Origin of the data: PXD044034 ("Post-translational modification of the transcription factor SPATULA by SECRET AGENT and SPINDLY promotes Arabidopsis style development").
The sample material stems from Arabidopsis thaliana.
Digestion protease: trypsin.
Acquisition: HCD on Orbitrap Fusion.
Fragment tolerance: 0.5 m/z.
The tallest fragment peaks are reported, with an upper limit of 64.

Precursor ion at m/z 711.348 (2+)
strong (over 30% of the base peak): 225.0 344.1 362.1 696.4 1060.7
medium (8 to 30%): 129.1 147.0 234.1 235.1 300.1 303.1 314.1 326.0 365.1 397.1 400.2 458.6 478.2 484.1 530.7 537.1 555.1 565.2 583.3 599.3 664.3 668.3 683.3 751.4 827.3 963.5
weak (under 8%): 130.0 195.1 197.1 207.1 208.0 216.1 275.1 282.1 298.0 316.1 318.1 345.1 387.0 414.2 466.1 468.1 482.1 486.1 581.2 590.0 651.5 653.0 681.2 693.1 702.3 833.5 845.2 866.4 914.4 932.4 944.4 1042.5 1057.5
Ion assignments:
m/z 147.0: y_1 +K
m/z 234.1: y_2 +S
m/z 365.1: y_3 +M
m/z 478.2: y_4 +L
m/z 664.3: y_6 +SV
m/z 866.4: y_8 +SD
m/z 963.5: y_9 +P
m/z 1060.7: y_10 +P
m/z 530.7: y_10++
m/z 599.3: y_11++ +H
m/z 225.0: b_2 +SH
m/z 362.1: b_3 +H
m/z 845.2: b_8
m/z 944.4: b_9 +V
m/z 1057.5: b_10 +L
m/z 129.1: y_1-H2O
m/z 216.1: y_2-H2O
m/z 1042.5: y_10-H2O
m/z 207.1: b_2-H2O
m/z 208.0: b_2-NH3
m/z 344.1: b_3-H2O
m/z 827.3: b_8-H2O
m/z 197.1: a_2
m/z 702.3: prec-H2O++
Putative peptide: SHHPPSDSVLMSK [0.99]
Chemical formula: C60H96N18O20S
Cleavages seen: 10 of 12
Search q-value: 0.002
Precursor neutral mass: 1420.681 Da
Stretches of unproven order: S1-H2, S6-D7